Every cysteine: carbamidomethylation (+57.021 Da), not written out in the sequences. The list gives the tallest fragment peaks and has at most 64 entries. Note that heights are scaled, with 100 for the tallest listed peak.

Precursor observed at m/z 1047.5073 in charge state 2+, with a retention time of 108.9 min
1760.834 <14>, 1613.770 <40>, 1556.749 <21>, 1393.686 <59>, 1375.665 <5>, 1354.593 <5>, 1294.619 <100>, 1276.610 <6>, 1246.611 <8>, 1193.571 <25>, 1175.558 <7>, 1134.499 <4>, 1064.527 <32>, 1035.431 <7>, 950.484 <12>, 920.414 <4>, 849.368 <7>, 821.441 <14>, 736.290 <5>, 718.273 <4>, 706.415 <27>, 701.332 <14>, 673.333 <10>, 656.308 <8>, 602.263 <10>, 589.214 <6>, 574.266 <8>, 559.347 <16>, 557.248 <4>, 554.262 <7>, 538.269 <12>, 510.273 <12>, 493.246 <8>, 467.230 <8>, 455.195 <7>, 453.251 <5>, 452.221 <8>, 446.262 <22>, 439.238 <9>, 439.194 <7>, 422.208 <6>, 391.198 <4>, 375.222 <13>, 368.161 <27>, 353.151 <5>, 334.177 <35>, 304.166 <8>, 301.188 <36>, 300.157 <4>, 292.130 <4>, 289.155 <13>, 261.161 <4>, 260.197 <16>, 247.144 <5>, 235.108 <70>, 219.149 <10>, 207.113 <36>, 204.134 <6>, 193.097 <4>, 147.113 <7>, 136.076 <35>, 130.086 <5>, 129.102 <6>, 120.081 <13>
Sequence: YAVFGYVTENEDFLADLK (0.99)
Modifications: none; Elemental formula: C98H140N20O31; Theoretical neutral mass: 2092.9993 Da; Error: +0.3 ppm; Intensity explained: 78%; Bond coverage: 16 of 17; Neutral mass: 2093.000 Da
Annotated peaks: 120.081 imm F | 129.102 y1-H2O | 130.086 y1-NH3 | 136.076 imm Y | 147.113 y1 | 207.113 a2 | 219.149 int VF-CO | 235.108 b2 | 247.144 int VF | 260.197 y2 | 261.161 int FL | 300.157 int LAD | 304.166 int VFG | 334.177 b3 | 368.161 int FGY | 375.222 y3 | 446.262 y4 | 467.230 int VFGY | 510.273 a5 | 538.269 b5 | 559.347 y5 | 673.333 a6 | 701.332 b6 | 706.415 y6 | 821.441 y7 | 950.484 y8 | 1064.527 y9 | 1175.558 y10-H2O | 1193.571 y10 | 1276.610 y11-H2O | 1294.619 y11 | 1375.665 y12-H2O | 1393.686 y12 | 1556.749 y13 | 1613.770 y14 | 1760.834 y15

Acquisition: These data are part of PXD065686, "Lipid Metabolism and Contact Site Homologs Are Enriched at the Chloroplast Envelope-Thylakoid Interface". Sample: Lathyrus oleraceus. Experimental condition: material: chloroplast membrane fraction; extract: sucrose gradient membrane fraction, in-gel tryptic digest. The protease used was trypsin. Measured on Orbitrap Eclipse.